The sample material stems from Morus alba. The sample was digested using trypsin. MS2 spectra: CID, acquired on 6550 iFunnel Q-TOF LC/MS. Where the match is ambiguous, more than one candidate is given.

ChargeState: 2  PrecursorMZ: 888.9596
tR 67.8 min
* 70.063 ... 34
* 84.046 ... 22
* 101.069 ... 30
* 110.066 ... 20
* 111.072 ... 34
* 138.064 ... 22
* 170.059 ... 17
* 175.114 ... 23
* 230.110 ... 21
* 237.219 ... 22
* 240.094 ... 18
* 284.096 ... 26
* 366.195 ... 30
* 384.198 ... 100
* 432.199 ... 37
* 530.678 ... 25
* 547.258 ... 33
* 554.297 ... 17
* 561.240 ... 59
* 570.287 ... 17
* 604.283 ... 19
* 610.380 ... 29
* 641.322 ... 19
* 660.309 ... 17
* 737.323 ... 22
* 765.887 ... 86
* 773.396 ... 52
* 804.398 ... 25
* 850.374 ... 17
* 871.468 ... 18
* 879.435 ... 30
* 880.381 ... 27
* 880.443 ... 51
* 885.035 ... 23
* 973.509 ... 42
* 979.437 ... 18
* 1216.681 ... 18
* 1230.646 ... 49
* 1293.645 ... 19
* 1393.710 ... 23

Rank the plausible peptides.
VFHYGSISLIVEPC[Carbamidomethyl]R (99%)

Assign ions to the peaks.
70.063 (imm(P)), 366.195 (b3-H2O), 384.198 (b3), 432.199 (y3), 547.258 (b4), 561.240 (y4), 604.283 (b5), 660.309 (y5), 765.887 (y13++), 773.396 (y6), 804.398 (b7), 880.443 (prec-NH3++), 973.509 (y8), 1216.681 (b11), 1230.646 (y11), 1393.710 (y12)

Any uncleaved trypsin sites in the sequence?
None were missed.

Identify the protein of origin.
fructokinase (L484_003616, W9RP12, Morus notabilis), residues 140 to 154; it is shared, with other genes numbering 1.